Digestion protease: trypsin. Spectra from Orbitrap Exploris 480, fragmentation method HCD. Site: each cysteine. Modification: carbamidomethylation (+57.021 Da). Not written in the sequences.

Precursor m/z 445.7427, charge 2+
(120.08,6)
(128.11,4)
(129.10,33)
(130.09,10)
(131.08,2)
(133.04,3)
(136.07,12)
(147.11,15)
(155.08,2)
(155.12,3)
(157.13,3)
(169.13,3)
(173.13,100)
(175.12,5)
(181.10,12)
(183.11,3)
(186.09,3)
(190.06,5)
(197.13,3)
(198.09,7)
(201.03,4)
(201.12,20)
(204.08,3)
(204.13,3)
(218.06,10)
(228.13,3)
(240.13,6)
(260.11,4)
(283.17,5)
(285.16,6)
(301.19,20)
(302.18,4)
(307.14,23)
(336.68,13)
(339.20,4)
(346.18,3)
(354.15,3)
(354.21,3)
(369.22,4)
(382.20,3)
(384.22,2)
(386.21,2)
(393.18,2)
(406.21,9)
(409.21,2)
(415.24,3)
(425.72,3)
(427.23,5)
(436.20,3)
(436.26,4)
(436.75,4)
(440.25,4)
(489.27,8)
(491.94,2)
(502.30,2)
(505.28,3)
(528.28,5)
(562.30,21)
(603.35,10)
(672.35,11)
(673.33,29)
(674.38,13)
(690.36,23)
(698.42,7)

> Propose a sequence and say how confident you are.
TVQGVVCK (prob. 99%)

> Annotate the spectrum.
mz,ion
147.11,y(1)
307.14,y(2)
406.21,y(3)
505.28,y(4)
562.30,y(5)
690.36,y(6)
201.12,b(2)
129.10,y(1)-H2O
130.09,y(1)-NH3
673.33,y(6)-NH3
183.11,b(2)-H2O
173.13,a(2)
301.19,a(3)
186.09,internal QG
228.13,internal VQ
260.11,internal VC
285.16,internal VQG
384.22,internal VQGV
133.04,immonium C(cam)

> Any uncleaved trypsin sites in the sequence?
There are none.